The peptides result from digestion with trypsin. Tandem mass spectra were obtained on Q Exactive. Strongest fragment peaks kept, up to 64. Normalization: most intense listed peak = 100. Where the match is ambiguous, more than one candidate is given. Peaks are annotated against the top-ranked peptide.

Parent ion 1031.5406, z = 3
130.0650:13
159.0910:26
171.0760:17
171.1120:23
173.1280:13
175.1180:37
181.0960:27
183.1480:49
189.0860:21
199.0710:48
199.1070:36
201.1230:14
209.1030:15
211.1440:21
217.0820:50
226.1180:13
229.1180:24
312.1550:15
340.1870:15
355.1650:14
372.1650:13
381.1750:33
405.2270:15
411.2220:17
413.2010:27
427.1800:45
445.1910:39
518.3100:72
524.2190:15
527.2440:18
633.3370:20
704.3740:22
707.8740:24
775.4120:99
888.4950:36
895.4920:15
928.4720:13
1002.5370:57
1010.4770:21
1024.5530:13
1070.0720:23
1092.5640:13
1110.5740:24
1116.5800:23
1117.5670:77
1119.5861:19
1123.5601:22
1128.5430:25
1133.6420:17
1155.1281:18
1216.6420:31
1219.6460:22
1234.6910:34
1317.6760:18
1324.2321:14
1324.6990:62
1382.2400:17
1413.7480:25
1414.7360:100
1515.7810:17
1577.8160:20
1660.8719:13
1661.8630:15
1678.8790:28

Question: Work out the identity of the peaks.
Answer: 175.1180 [y1] | 405.2270 [y3] | 518.3100 [y4] | 633.3370 [y5] | 704.3740 [y6] | 775.4120 [y7] | 888.4950 [y8] | 1002.5370 [y9] | 1117.5670 [y10] | 1216.6420 [y11] | 1317.6760 [y12] | 1414.7360 [y13] | 707.8740 [y13(2+)] | 1515.7810 [y14] | 1070.0720 [y19(2+)] | 1155.1281 [y21(2+)] | 1219.6460 [y22(2+)] | 1324.6990 [y24(2+)] | 1382.2400 [y25(2+)] | 217.0820 [b2] | 445.1910 [b4] | 1110.5740 [b10] | 1577.8160 [b14] | 1678.8790 [b15] | 199.0710 [b2-H2O] | 312.1550 [b3-H2O] | 427.1800 [b4-H2O] | 1092.5640 [b10-H2O] | 1660.8719 [b15-H2O] | 1661.8630 [b15-NH3] | 189.0860 [a2] | 171.1120 [int. AV] | 173.1280 [int. SI-CO] | 181.0960 [int. TP-H2O] | 183.1480 [int. PI-CO] | 199.1070 [int. TP] | 201.1230 [int. SI] | 211.1440 [int. PI] | 229.1180 [int. ID] | 340.1870 [int. PIE] | 411.2220 [int. PIEA] | 413.2010 [int. SIDP] | 527.2440 [int. PTVN[Deamidated]N] | 159.0910 [imm(W)]

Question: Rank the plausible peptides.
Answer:
#1 ESIDPIEAVRPAWLTPTVN[Deamidated]NIAADLMVR (0.95)